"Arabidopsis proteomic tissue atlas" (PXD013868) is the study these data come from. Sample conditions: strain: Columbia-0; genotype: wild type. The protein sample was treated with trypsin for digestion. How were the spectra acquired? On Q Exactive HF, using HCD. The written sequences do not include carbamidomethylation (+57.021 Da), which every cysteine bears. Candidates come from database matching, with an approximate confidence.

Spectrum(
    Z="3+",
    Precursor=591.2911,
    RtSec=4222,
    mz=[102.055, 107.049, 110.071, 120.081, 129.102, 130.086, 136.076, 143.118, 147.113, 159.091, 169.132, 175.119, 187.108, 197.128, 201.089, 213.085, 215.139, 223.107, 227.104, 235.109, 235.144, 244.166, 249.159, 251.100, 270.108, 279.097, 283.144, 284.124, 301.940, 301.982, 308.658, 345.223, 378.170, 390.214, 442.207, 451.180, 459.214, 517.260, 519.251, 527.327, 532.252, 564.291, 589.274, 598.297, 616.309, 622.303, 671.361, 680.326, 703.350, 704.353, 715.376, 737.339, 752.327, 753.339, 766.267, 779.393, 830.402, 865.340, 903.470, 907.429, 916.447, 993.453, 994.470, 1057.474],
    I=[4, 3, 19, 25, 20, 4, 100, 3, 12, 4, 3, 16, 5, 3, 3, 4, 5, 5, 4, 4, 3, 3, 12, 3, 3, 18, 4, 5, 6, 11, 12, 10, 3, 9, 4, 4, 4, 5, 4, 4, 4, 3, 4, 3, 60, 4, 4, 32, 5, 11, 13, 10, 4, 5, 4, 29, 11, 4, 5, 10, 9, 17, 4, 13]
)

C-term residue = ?
The residue is lysine (K).

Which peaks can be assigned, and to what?
102.055 = immonium E, 129.102 = y(1)-H2O, 130.086 = y(1)-NH3, 136.076 = immonium Y, 147.113 = y(1), 159.091 = immonium W, 169.132 = int(VP-CO), 197.128 = int(VP), 227.104 = int(PE), 251.100 = int(YD-CO), 279.097 = int(YD), 284.124 = int(PEG), 308.658 = y(5) 2+, 390.214 = y(3), 451.180 = int(SAEY), 517.260 = b(5), 519.251 = y(4), 598.297 = y(5)-H2O, 616.309 = y(5), 680.326 = b(6), 715.376 = y(6), 779.393 = b(7), 830.402 = y(7), 1057.474 = b(9)

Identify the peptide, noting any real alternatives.
KTSAEYVYDVPEGWK
Confidence: 0.99
Likely interfering peptide: YRPDGYTPDGWDGLR, charge 3, m/z 589.94; its peaks: 175.119 = y(1), 345.223 = y(3), 532.252 = b(4), 589.274 = b(5), 703.350 = y(6)